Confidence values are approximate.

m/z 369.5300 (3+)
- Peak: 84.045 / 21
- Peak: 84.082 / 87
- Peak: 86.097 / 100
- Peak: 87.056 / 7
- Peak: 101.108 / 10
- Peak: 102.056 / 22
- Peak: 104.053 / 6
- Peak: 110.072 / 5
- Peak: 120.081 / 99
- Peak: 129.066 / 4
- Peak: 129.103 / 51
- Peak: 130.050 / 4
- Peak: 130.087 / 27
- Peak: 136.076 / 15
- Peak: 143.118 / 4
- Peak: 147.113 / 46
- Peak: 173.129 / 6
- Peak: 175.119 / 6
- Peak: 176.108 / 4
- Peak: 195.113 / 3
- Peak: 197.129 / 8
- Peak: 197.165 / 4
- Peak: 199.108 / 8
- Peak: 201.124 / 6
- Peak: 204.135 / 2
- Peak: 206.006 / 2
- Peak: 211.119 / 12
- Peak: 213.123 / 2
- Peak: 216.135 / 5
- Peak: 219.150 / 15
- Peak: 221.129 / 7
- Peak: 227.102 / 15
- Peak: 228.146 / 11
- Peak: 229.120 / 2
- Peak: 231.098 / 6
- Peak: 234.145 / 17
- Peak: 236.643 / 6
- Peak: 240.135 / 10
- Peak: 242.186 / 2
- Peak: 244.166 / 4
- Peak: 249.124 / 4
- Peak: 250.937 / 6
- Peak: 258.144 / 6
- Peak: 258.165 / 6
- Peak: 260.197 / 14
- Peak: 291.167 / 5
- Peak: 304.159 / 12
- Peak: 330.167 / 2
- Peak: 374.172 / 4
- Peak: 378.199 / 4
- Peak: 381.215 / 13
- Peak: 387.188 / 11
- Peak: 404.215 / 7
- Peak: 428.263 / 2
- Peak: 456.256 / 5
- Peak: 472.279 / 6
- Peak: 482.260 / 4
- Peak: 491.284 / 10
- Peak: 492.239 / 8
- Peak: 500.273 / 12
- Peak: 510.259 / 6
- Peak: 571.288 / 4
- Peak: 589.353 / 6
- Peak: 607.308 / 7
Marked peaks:
147.113	y1
234.145	y2
381.215	y3
510.259	y4
607.308	y5
304.159	y5 2+
258.144	b2
387.188	b3
500.273	b4
129.103	y1-H2O
130.087	y1-NH3
216.135	y2-H2O
240.135	b2-H2O
482.260	b4-H2O
101.108	a1
472.279	a4
199.108	PE-CO internal
227.102	PE internal
374.172	PEF internal
84.045	E-H2O immonium
84.082	K-NH3 immonium
86.097	L/I immonium
102.056	E immonium
120.081	F immonium
Ranking:
- KEEIPEFSK | near certain
Molecular formula: C50H79N11O17
Precursor error: +2.4 ppm
Share of listed intensity explained: 72%
Cleavages seen: 7 of 8
Organism: Mus musculus
Observed mass: 1105.568 Da

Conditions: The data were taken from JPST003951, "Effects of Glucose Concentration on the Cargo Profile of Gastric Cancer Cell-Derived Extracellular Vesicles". The analysed material came from Mus musculus. The digesting enzyme was trypsin. The peptides were measured on Q Exactive.